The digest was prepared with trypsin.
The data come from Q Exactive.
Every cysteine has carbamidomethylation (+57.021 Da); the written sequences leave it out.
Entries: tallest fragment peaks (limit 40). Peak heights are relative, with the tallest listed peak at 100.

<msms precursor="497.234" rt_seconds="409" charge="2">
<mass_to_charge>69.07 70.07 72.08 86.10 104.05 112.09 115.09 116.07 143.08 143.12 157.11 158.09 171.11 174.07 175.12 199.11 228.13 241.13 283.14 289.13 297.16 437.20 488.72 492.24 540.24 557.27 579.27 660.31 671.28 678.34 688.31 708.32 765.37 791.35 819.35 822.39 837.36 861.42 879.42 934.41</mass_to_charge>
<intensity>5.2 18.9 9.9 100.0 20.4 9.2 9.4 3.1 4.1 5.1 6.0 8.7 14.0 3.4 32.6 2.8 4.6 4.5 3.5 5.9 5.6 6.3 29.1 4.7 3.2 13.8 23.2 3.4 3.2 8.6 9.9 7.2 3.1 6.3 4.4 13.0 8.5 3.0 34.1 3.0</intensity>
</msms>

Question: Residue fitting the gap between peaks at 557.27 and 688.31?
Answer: Observed difference: 131.04. Matching residue: methionine (M). Residue mass: 131.04.

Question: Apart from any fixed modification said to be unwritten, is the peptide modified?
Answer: The answer is no.

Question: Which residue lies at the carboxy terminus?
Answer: Residue: arginine (R).

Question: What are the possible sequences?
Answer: REAAEMMR [almost certain]

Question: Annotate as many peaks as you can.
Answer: 104.05 = immonium M; 112.09 = immonium R-NH3; 157.11 = y1-H2O; 158.09 = y1-NH3; 175.12 = y1; 289.13 = y2-NH3; 437.20 = y3; 488.72 = p-NH3²⁺; 540.24 = b5-NH3; 557.27 = b5; 660.31 = a6; 671.28 = b6-NH3; 688.31 = b6; 708.32 = y6; 791.35 = a7; 819.35 = b7; 837.36 = y7
Apparently also in the isolation window: IGGSVSTSER [z=2] - 171.11 = b2; 228.13 = b3; 492.24 = y4; 579.27 = y5; 678.34 = y6; 765.37 = y7; 822.39 = y8; 879.42 = y9